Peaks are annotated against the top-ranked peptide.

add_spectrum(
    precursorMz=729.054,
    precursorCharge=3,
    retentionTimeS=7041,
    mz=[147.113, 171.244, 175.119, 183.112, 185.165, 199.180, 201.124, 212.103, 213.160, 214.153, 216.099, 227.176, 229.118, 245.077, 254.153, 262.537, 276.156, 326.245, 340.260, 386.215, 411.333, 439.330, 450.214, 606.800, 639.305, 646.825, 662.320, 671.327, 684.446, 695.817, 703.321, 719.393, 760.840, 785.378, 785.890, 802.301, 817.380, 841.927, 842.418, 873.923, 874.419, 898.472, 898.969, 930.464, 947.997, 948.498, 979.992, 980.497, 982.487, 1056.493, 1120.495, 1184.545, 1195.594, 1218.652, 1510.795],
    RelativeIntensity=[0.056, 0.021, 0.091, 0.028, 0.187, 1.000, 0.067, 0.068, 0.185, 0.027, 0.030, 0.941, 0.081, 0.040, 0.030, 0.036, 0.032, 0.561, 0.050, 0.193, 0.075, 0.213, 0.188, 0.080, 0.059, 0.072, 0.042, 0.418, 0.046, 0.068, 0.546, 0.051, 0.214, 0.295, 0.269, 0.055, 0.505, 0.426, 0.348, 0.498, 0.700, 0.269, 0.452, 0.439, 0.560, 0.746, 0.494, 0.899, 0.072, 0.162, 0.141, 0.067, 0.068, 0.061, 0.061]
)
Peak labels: {"175.119": "y1+", "450.214": "y3+", "1120.495": "y9+", "703.321": "y11++", "760.840": "y12++", "817.380": "y13++", "873.923": "y14++", "930.464": "y15++", "979.992": "y16++", "227.176": "b2+", "326.245": "b3+", "439.330": "b4+", "386.215": "y3-CH4SO+", "1056.493": "y9-CH4SO+", "671.327": "y11-CH4SO++", "785.378": "y13-CH4SO++", "841.927": "y14-CH4SO++", "947.997": "y16-CH4SO++", "199.180": "a2+", "411.333": "a4+", "183.112": "int. VT-H2O", "185.165": "int. IV-CO", "201.124": "int. VT", "213.160": "int. IV", "229.118": "int. ID", "245.077": "int. DE", "340.260": "int. LLI", "874.419": "y14++ 13C", "948.498": "y16-CH4SO++ 13C", "980.497": "y16++ 13C"}
Assignment: LIVLLIDERPEEVTDM[+15.9949]QR (99%)
Calculated mass: 2184.1460 Da; Share of listed intensity explained: 82%; Order not fixed by the main ion series: E8-R9, P10-D15, M16-Q17

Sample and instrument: The sample: organism: Bdellovibrio bacteriovorus; material: cells; extract: whole cell extract; method: Q Exactive, HCD, 120 min gradient. The sample was digested using trypsin. Fragmentation method: HCD.